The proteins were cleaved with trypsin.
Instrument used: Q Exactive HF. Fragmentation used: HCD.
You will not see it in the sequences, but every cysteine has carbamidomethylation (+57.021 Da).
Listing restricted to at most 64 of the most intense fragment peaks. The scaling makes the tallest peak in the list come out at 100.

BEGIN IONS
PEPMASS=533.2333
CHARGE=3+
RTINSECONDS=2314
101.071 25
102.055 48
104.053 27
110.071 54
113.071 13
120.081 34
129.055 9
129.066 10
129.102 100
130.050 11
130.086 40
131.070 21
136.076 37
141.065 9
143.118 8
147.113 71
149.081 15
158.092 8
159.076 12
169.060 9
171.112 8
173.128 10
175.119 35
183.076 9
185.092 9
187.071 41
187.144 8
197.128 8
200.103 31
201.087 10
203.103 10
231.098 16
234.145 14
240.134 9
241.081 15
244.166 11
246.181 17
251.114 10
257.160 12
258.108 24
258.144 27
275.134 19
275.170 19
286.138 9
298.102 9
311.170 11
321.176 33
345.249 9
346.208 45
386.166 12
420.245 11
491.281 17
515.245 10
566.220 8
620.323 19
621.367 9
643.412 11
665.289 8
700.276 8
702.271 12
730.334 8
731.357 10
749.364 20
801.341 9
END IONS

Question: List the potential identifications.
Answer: TEEATEGMEEAVSSK (confidence 0.99)

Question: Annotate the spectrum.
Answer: {"imm. E": 102.055, "imm. M": 104.053, "y1-H2O+": 129.102, "y1-NH3+": 130.086, "y1+": 147.113, "a2+": 203.103, "b2+": 231.098, "y2+": 234.145, "internal AVS-H2O": 240.134, "internal AVS": 258.144, "y3+": 321.176, "y4+": 420.245, "y5+": 491.281, "y6+": 620.323, "b7-H2O+": 700.276, "y7-H2O+": 731.357, "y7+": 749.364}

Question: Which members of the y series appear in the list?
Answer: y1, y2, y3, y4, y5, y6 and y7.

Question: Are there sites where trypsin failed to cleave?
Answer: No, none.

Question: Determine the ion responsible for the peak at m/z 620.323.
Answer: The m/z 620.323 peak is y6+, meaning the last 6 residues (EAVSSK), charge 1+.

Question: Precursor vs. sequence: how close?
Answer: We calculate m/z 533.2348, so the error is -2.8 ppm.